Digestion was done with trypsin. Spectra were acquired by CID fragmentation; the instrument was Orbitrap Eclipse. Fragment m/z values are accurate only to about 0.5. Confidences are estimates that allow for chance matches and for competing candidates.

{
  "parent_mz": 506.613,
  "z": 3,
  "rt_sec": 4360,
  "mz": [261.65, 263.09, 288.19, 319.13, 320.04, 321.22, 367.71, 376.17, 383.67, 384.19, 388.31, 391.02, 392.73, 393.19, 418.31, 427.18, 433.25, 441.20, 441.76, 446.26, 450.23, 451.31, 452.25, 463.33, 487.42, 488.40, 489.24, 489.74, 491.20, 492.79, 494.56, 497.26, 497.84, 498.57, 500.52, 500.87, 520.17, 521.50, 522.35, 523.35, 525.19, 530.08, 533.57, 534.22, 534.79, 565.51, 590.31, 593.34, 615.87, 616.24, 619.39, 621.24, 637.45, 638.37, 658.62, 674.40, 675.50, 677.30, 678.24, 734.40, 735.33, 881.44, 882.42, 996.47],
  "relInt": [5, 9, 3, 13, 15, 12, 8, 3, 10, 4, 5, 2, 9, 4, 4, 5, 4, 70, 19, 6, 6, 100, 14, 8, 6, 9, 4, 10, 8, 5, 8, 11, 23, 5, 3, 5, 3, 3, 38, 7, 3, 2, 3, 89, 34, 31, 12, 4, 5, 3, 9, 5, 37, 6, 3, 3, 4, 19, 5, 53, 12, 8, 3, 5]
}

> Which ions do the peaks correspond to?
- y1, 451.31
- y2, 522.35
- y2++, 261.65
- y3, 637.45
- y3++, 319.13
- y4++, 392.73
- b1, 376.17
- b2, 491.20
- b3, 677.30
- b4, 734.40
- b4++, 367.71
- b5, 881.44
- b5++, 441.20
- b6, 996.47
- b7++, 534.22
- y3-H2O, 619.39
- b6-H2O++, 489.74
- a2, 463.33
- y1 isotope, 452.25
- y2 isotope, 523.35
- y3 isotope, 638.37
- b3 isotope, 678.24
- b4 isotope, 735.33
- b5 isotope, 882.42

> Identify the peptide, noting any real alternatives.
(+304.21)-ADWGFDAK(+304.21) [0.99]

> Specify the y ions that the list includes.
y1, y2, y3 and y4.

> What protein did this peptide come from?
Lipoprotein (KY5_5203c, A0A291QET4), residues 97 to 104.

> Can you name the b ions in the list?
b1, b2, b3, b4, b5, b6 and b7.